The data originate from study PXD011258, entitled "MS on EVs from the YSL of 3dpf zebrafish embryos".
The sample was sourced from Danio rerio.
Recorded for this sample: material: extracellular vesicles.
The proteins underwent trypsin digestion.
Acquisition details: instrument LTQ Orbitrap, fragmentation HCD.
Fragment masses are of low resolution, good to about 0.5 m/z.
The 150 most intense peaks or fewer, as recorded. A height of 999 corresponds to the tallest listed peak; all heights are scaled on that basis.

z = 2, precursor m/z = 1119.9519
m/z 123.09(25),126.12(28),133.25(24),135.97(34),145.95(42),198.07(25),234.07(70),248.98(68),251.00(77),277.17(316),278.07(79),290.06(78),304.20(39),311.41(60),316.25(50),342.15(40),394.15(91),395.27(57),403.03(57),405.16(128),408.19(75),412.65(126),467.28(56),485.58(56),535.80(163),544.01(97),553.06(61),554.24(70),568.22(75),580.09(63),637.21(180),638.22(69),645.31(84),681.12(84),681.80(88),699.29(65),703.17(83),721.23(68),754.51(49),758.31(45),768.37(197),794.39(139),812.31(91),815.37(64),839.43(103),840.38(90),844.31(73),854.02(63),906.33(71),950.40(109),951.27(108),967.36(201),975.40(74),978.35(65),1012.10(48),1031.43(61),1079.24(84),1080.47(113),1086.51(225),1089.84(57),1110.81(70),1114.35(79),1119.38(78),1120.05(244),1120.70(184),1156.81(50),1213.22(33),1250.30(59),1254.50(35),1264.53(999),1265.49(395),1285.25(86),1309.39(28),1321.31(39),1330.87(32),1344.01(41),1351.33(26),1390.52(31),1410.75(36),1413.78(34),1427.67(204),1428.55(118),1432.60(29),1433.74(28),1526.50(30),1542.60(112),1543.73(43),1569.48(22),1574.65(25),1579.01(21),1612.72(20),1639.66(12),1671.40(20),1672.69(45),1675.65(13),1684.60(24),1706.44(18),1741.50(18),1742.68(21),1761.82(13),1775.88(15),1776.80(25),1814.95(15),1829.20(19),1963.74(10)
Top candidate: FEMC[+57.0215]EDYPSIQAMGWC[+57.0215]SK, 99%
Formula: C96H139N23O31S4; Error: +0.1 ppm; Bonds covered: 14 of 17; Measured neutral mass: 2237.889 Da; Residues whose order the peaks leave open: F1-E2, P8-S9, S17-K18
Peak annotations: 234.07 = y2, 394.15 = y3, 580.09 = y4, 637.21 = y5, 768.37 = y6, 839.43 = y7, 967.36 = y8, 1080.47 = y9, 1264.53 = y11, 1427.67 = y12, 1542.60 = y13, 277.17 = b2, 408.19 = b3, 568.22 = b4, 812.31 = b6, 975.40 = b7, 950.40 = y8-NH3, 1254.50 = b10-H2O, 1574.65 = a13, 135.97 = imm Y, 638.22 = y5 iso1, 1265.49 = y11 iso1, 1428.55 = y12 iso1, 1543.73 = y13 iso1